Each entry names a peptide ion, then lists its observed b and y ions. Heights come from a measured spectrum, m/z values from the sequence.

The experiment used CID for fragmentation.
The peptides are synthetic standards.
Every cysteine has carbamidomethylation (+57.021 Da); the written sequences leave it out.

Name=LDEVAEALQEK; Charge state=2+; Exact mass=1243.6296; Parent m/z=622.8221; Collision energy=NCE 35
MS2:
229.1183|150 = b2
276.1554|60 = y2
358.1609|200 = b3
359.1925|30 = y6^2
394.7111|10 = y7^2
404.2140|240 = y3
457.2293|260 = b4
508.7666|70 = y9^2
517.2980|290 = y4
528.2664|150 = b5
588.3351|380 = y5
657.3090|150 = b6
717.3777|500 = y6
728.3461|200 = b7
788.4149|1000 = y7
841.4302|300 = b8
887.4833|240 = y8
969.4888|100 = b9
1016.5259|190 = y9
1098.5314|60 = b10
1131.5529|40 = y10

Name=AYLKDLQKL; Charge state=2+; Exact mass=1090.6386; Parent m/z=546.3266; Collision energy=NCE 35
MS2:
235.1077|480 = b2
238.6470|50 = b4^2
260.1969|310 = y2
348.1918|150 = b3
352.7025|10 = b6^2
372.7343|60 = y6^2
388.2554|40 = y3
429.2764|790 = y7^2
476.2867|50 = b4
480.7793|130 = b8^2
501.3395|290 = y4
510.8080|210 = y8^2
591.3137|330 = b5
616.3665|390 = y5
704.3978|200 = b6
744.4614|580 = y6
832.4564|1000 = b7
857.5455|540 = y7
960.5513|100 = b8

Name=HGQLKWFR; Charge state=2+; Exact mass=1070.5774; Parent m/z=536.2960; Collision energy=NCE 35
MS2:
175.1190|100 = y1
195.0876|300 = b2
322.1874|130 = y2
323.1462|130 = b3
375.2265|30 = y5^2
375.7059|10 = b6^2
436.2303|440 = b4
439.2558|30 = y6^2
449.2401|20 = b7^2
467.7665|1000 = y7^2
508.2667|940 = y3
564.3253|130 = b5
636.3616|450 = y4
749.4457|470 = y5
750.4045|130 = b6
877.5043|650 = y6
897.4730|150 = b7
934.5258|600 = y7

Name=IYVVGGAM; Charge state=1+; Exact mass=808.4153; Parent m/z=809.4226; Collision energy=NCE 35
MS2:
277.1547|50 = b2
335.1384|20 = y4
376.2231|130 = b3
434.2068|230 = y5
475.2915|120 = b4
532.3130|110 = b5
533.2752|140 = y6
589.3344|140 = b6
660.3715|1000 = b7
696.3385|20 = y7

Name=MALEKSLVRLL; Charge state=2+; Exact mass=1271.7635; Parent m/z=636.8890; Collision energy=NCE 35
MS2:
203.0849|90 = b2
245.1860|20 = y2
316.1689|160 = b3
401.2871|200 = y3
414.7869|80 = y7^2
445.2115|200 = b4
479.3082|80 = y8^2
500.3555|240 = y4
514.7997|280 = b9^2
535.8502|400 = y9^2
571.3417|410 = b10^2
573.3065|40 = b5
613.4396|250 = y5
660.3385|70 = b6
700.4716|1000 = y6
773.4226|50 = b7
828.5665|470 = y7
872.4910|90 = b8
957.6091|230 = y8
1028.5922|20 = b9
1070.6932|60 = y9
1141.6761|20 = b10

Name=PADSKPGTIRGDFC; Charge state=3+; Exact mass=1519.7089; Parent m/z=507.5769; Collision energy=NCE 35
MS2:
169.0972|50 = b2
179.0485|120 = y1
284.1241|70 = b3
326.1169|140 = y2
327.1663|30 = b7^2
371.1561|40 = b4
377.6901|10 = b8^2
384.1789|30 = y6^2
434.2322|10 = b9^2
434.7027|10 = y7^2
441.1439|30 = y3
463.2134|40 = y8^2
498.1653|80 = y4
499.2511|110 = b5
511.7398|20 = y9^2
540.7935|10 = b11^2
575.7873|70 = y10^2
596.3038|30 = b6
598.3069|230 = b12^2
619.3033|260 = y11^2
653.3253|20 = b7
654.2664|70 = y5
671.8411|370 = b13^2
676.8168|1000 = y12^2
712.3354|570 = y13^2
767.3505|30 = y6
868.3982|30 = y7
925.4196|30 = y8
1022.4724|220 = y9
1023.5582|120 = b10

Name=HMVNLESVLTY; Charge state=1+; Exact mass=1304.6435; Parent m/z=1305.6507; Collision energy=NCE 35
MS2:
482.2180|20 = b4
595.3021|70 = b5
724.3447|210 = b6
811.3767|140 = b7
910.4451|720 = b8
938.4829|20 = y8
1023.5292|1000 = b9
1037.5514|10 = y9
1124.5769|850 = b10

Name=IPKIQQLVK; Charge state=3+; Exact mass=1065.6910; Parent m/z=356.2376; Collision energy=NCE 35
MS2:
339.2391|10 = b3
428.7844|30 = y7^2
477.3108|1000 = y8^2

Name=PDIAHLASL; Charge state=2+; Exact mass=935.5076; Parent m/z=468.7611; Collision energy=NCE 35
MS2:
213.0870|370 = b2
219.1339|650 = y2
267.6372|100 = b5^2
290.1711|150 = y3
324.1792|410 = b6^2
326.1711|130 = b3
359.6978|580 = b7^2
362.7213|20 = y7^2
397.2082|100 = b4
403.2551|1000 = y4
420.2347|50 = y8^2
534.2671|560 = b5
540.3140|190 = y5
611.3511|220 = y6
647.3511|530 = b6
718.3882|940 = b7
724.4352|360 = y7
805.4203|270 = b8
839.4622|190 = y8

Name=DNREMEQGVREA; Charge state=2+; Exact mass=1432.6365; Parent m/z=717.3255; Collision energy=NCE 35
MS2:
375.1987|10 = y3
531.2885|30 = y5
602.7906|20 = y10^2
608.2804|40 = b10^2
646.2614|20 = b5
659.3471|1000 = y6
672.8017|50 = b11^2
775.3040|60 = b6
788.3897|20 = y7
903.3625|20 = b7
919.4302|30 = y8
1048.4728|30 = y9
1059.4524|20 = b9